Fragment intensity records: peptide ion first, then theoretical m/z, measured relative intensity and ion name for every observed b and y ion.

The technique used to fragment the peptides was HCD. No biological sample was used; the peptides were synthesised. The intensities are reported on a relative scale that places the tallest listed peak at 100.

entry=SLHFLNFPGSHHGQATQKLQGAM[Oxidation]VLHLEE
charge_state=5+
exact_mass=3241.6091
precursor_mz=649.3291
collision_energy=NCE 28
Peak	m/z	Abundance	Ion
1	148.060	13	y1
2	201.123	10	b2
3	277.103	4	y2
4	338.182	27	b3
5	356.692	12	b6(2+)
6	390.187	7	y3
7	430.227	7	b7(2+)
8	485.251	27	b4
9	527.246	23	y4
10	598.335	24	b5
11	628.321	5	y11(2+)
12	640.330	22	y5
13	663.334	3	b18(3+)
14	669.342	7	y18(3+)
15	692.369	3	y12(2+)
16	712.378	91	b6
17	715.029	7	y19(3+)
18	739.398	9	y6
19	743.715	3	b20(3+)
20	763.046	19	y21(3+)
21	786.401	5	b22(3+)
22	795.397	100	y22(3+)
23	806.922	5	y14(2+)
24	842.440	12	y15(2+)
25	844.420	7	y23(3+)
26	859.446	34	b7
27	868.436	7	b24(3+)
28	882.435	3	y24(3+)
29	886.434	7	y7
30	906.470	5	y16(2+)
31	930.450	10	b17(2+)
32	934.980	7	y17(2+)
33	957.471	4	y8
34	1003.510	6	y18(2+)
35	1014.492	15	y9
36	1142.551	6	y10
37	1255.635	5	y11

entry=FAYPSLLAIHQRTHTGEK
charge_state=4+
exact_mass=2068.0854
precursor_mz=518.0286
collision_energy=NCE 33
Peak	m/z	Abundance	Ion
1	147.113	7	y1
2	219.113	38	b2
3	276.155	1	y2
4	333.177	5	y3
5	365.188	2	y9(3+)
6	382.176	5	b3
7	402.883	1	y10(3+)
8	414.720	1	y7(2+)
9	426.562	1	y11(3+)
10	434.225	7	y4
11	464.257	4	y12(3+)
12	478.749	5	y8(2+)
13	500.277	2	b13(3+)
14	501.951	3	y13(3+)
15	530.962	5	y14(3+)
16	547.279	18	y9(2+)
17	557.308	10	b10(2+)
18	563.313	100	y15(3+)
19	571.283	3	y5
20	603.821	16	y10(2+)
21	617.667	14	y16(3+)
22	639.339	46	y11(2+)
23	672.331	2	y6
24	695.881	47	y12(2+)
25	752.423	35	y13(2+)
26	792.429	2	b7
27	795.939	76	y14(2+)
28	828.432	2	y7
29	844.466	32	y15(2+)
30	863.466	1	b8
31	956.491	3	y8
32	1093.550	4	y9
33	1206.634	1	y10
34	1277.671	1	y11

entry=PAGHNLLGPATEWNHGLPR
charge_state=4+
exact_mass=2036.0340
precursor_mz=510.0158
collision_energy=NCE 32
Peak	m/z	Abundance	Ion
1	169.097	21	b2
2	175.119	24	y1
3	226.119	18	b3
4	239.114	80	b5(2+)
5	272.172	28	y2
6	290.172	9	y5(2+)
7	295.656	93	b6(2+)
8	352.198	8	b7(2+)
9	363.178	19	b4
10	380.709	7	b8(2+)
11	385.256	6	y3
12	426.551	48	y11(3+)
13	440.233	20	y7(2+)
14	442.277	32	y4
15	445.558	6	y12(3+)
16	477.220	39	b5
17	504.754	7	y8(2+)
18	555.278	42	y9(2+)
19	579.336	20	y5
20	590.305	47	b6
21	590.797	26	y10(2+)
22	604.648	6	y16(3+)
23	639.323	55	y11(2+)
24	647.334	14	y18(3+)
25	667.834	100	y12(2+)
26	693.379	18	y6
27	703.389	10	b7
28	724.376	29	y13(2+)
29	760.410	14	b8
30	879.458	23	y7
31	1008.501	8	y8
32	1109.549	11	y9
33	1180.586	9	y10